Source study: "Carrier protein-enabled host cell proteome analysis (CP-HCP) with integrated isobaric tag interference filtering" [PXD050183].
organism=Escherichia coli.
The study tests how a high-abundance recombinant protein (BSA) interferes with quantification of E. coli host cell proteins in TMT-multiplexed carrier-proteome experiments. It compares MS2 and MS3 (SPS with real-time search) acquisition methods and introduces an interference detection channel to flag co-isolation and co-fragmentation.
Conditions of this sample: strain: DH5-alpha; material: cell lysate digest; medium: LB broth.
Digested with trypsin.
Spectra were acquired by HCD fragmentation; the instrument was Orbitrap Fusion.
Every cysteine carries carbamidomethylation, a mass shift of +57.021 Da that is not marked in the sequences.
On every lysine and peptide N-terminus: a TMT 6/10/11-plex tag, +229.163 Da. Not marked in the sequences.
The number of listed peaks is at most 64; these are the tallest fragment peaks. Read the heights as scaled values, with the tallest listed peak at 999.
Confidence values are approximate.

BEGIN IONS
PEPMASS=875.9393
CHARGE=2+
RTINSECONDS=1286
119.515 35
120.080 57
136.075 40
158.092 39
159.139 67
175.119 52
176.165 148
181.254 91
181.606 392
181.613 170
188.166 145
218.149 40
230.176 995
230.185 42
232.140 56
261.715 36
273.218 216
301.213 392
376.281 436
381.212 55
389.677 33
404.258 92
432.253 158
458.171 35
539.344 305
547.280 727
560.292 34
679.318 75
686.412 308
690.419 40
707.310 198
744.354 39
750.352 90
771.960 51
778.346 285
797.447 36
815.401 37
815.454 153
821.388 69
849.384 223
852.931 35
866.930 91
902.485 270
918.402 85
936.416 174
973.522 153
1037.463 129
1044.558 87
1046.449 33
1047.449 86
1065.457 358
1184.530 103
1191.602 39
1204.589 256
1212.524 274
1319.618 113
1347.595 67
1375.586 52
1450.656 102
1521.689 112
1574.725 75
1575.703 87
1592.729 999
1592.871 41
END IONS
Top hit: AMDCAASEFYK, probability 0.99
Modifications: only the fixed ones; Precursor mass error: +9.6 ppm; Share of listed intensity explained: 59%; Bond coverage: 10 of 10; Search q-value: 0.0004; From protein: Enolase (eno, P0A6Q1); Residues: 244-254; Organism: Escherichia coli; Observed mass: 1749.864 Da; Peptide ends: one end was not made by the enzyme; Order not fixed by the main ion series: none
Peak labels:
  376.28 y1 +K
  539.34 y2 +Y
  686.41 y3 +F
  815.45 y4 +E
  902.49 y5 +S
  973.52 y6 +A
  1044.56 y7 +A
  1204.59 y8 +C
  1319.62 y9 +D
  1450.66 y10 +M
  301.21 b1 +A
  432.25 b2 +M
  547.28 b3 +D
  707.31 b4 +C
  778.35 b5 +A
  849.38 b6 +A
  936.42 b7 +S
  1065.46 b8 +E
  1212.52 b9 +F
  1375.59 b10 +Y
  797.45 y4-H2O
  918.40 b7-H2O
  1047.45 b8-H2O
  404.26 a2
  679.32 a4
  750.35 a5
  821.39 a6
  1037.46 a8
  1184.53 a9
  1347.60 a10
  866.93 precursor-H2O++
  120.08 imm F
  136.08 imm Y